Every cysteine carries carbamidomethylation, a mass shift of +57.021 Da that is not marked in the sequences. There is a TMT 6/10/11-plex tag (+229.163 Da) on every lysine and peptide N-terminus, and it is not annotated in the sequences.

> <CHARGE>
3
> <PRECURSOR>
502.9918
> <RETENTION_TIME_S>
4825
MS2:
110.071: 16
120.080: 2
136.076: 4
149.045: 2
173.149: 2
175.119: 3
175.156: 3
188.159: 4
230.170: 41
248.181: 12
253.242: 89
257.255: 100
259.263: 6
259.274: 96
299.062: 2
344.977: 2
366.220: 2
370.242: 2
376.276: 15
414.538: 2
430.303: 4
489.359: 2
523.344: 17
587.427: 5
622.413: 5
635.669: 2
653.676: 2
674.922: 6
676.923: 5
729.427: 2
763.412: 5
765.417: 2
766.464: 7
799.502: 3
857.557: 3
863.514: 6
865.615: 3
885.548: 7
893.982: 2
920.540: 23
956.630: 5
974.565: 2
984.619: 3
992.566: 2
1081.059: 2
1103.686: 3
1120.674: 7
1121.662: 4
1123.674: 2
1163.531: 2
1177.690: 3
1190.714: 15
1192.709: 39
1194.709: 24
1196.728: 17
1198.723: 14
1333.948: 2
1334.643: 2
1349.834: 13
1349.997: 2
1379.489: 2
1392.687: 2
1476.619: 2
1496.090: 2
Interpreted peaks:
m/z 376.276: y1 +K
m/z 523.344: y2 +F
m/z 622.413: y3 +V
m/z 766.464: y5 +GS
m/z 863.514: y6 +P
m/z 920.540: y7 +G
m/z 587.427: b1 +K
m/z 885.548: b5
m/z 984.619: b6 +V
m/z 857.557: a5
m/z 956.630: a6
m/z 120.080: imm(F)
m/z 230.170: intact tag
Best hit: KGPGSVFK
Confidence in the match: high
PTMs: only the fixed ones | Molecular formula: C62[13C]12H122N13[15N]3O16 | Calculated monoisotopic mass: 1505.9538 Da | Precursor error: -0.2 ppm | Intensity explained: 20% | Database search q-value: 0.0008 | Protein match: Large ribosomal subunit protein uL2 (MGAL_10B002447, A0A8B6C5C7) | Organism: Mytilus galloprovincialis | Precursor neutral mass: 1505.954 Da

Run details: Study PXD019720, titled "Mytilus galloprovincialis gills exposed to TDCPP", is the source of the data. Biological source: Mytilus galloprovincialis. Conditions of this sample: run type: fraction series; material: gills; mixed conditions: control, solvent control (acetone) and TDCPP 10 µg/L at 7 and 28 days; extract: high pH reversed-phase peptide fraction; fraction: fraction 8. For digestion, trypsin was used. Instrument used: LTQ Orbitrap Elite.